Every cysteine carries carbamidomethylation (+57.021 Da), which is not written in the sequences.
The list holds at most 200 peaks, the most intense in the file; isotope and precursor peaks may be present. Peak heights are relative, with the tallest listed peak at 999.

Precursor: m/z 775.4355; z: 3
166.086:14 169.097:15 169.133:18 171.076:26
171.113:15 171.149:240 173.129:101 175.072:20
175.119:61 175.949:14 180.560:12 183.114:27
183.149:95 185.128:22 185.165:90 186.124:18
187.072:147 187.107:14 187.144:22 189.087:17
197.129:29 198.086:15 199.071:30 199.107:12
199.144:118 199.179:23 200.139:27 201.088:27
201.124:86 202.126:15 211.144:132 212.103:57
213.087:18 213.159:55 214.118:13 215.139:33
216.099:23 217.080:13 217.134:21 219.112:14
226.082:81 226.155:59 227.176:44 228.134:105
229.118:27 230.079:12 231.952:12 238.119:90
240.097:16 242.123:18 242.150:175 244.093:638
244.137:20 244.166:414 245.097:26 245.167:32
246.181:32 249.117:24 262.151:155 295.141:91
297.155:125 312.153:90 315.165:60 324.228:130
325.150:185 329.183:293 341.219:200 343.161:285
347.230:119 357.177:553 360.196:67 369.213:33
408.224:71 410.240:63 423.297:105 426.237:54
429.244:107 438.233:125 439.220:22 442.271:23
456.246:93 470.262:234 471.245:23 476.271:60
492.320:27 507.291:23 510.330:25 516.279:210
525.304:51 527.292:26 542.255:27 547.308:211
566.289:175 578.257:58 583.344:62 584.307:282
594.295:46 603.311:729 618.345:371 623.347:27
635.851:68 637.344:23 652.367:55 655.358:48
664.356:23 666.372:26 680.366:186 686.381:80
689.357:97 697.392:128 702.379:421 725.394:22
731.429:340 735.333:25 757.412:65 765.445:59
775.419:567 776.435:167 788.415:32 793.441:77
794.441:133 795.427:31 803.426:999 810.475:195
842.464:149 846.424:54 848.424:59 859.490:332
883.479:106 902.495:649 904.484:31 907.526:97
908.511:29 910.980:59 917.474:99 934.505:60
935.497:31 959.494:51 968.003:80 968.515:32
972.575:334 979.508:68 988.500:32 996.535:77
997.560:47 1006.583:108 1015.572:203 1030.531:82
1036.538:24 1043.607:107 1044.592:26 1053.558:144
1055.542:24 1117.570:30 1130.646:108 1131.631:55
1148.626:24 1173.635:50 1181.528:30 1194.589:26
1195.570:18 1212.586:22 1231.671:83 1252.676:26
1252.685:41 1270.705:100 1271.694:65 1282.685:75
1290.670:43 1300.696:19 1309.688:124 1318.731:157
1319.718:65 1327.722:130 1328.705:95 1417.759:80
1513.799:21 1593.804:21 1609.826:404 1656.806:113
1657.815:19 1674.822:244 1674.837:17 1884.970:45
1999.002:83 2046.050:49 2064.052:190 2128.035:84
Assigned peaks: y2+ at 246.181 | y3+ at 347.230 | y4+ at 476.271 | y5+ at 547.308 | y6+ at 618.345 | y7+ at 731.429 | y8+ at 859.490 | y9+ at 972.575 | y10+ at 1043.607 | y11+ at 1130.646 | y13+ at 1318.731 | b2+ at 244.093 | b3+ at 343.161 | b4+ at 456.246 | b5+ at 584.307 | b7+ at 794.441 | b8+ at 907.526 | b9+ at 1006.583 | y8-NH3+ at 842.464 | b2-H2O+ at 226.082 | b3-H2O+ at 325.150 | b4-H2O+ at 438.233 | b4-NH3+ at 439.220 | b5-H2O+ at 566.289 | a2+ at 216.099 | a3+ at 315.165 | internal-PLL at 324.228 | internal-VLQ at 341.219 | internal-PLLV at 423.297 | internal-PLLVS at 510.330 | b2+ iso1 at 245.097
Possible identities: {"ENVLQPLLVSTSAIQLAAETVK": "90%"}
Modifications: none
Chemical formula: C103H178N26O34
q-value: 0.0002
Taxon: Sordaria macrospora
Measured neutral mass: 2323.285 Da

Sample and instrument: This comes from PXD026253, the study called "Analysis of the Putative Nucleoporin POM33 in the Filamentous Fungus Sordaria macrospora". The biological material was derived from Sordaria macrospora. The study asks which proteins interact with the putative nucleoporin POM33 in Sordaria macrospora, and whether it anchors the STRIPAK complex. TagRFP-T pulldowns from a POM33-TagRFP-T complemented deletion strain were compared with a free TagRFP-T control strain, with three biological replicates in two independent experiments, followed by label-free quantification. Sample conditions: material: mycelium; medium: biomalt maize medium (BMM), liquid; time: 3 days growth; extract: anti-TagRFP-T pulldown, in-gel tryptic digest. Protease for the digest: trypsin. Instrument used: Q Exactive HF. Fragments with a clear isotope pattern were recalculated as singly charged ions.